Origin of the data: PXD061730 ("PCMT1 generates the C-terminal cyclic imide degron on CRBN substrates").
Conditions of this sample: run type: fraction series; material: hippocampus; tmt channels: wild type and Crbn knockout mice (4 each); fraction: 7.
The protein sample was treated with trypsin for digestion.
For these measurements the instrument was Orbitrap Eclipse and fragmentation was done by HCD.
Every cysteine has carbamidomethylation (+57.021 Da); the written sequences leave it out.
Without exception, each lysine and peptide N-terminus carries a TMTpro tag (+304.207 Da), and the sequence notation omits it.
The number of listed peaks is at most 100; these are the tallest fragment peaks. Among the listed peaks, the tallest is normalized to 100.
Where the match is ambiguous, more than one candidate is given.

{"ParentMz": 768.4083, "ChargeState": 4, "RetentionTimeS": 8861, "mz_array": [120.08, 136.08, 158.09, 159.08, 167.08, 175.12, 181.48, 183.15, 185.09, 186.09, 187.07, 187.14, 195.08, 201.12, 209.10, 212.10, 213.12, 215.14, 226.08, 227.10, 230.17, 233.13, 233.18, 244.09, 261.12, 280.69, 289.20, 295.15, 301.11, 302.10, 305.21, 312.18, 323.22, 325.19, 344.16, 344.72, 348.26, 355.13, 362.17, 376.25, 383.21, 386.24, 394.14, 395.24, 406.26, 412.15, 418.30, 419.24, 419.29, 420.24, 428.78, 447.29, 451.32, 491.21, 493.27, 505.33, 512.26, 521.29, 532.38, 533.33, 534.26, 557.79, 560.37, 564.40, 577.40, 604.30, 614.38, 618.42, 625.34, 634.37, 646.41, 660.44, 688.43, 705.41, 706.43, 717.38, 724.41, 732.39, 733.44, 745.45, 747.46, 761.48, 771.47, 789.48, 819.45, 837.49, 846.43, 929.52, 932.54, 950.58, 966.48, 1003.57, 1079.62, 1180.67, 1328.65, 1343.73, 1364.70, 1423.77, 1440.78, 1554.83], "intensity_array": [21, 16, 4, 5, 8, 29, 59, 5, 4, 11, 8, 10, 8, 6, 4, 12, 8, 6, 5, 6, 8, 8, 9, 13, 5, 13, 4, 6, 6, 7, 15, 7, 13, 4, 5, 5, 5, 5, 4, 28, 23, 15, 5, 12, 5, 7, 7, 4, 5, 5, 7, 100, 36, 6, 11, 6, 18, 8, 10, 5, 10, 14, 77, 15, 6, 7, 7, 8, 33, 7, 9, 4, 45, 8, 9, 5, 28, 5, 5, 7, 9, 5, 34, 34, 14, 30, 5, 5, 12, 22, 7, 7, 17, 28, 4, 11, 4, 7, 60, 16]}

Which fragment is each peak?
175.12	y1
312.18	y2
383.21	y3
512.26	y4
625.34	y5
724.41	y6
837.49	y7
950.58	y8
1079.62	y9
1180.67	y10
1343.73	y11
1440.78	y12
1554.83	y13
376.25	b1
447.29	b2
560.37	b3
688.43	b4
789.48	b5
158.09	y1-NH3
295.15	y2-NH3
1423.77	y12-NH3
771.47	b5-H2O
348.26	a1
419.29	a2
532.38	a3
660.44	a4
761.48	a5
159.08	GE-CO internal
186.09	QG internal
187.07	GE internal
187.14	TI-CO internal
209.10	AH internal
212.10	NP internal
215.14	TI internal
233.13	PY-CO internal
244.09	DQ internal
261.12	PY internal
301.11	DQG internal
302.10	GED internal
344.16	PYT-H2O internal
362.17	PYT internal
491.21	PYTE internal
604.30	PYTEL internal
717.38	PYTELL internal
136.08	Imm-Y
305.21	whole tag

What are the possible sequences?
AALQTIGEDQGQNPYTELLVLEAHR
Certainty: 0.99

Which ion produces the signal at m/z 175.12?
The peak at m/z 175.12 is the ion y1, which here means the last residue (R), charge 1+.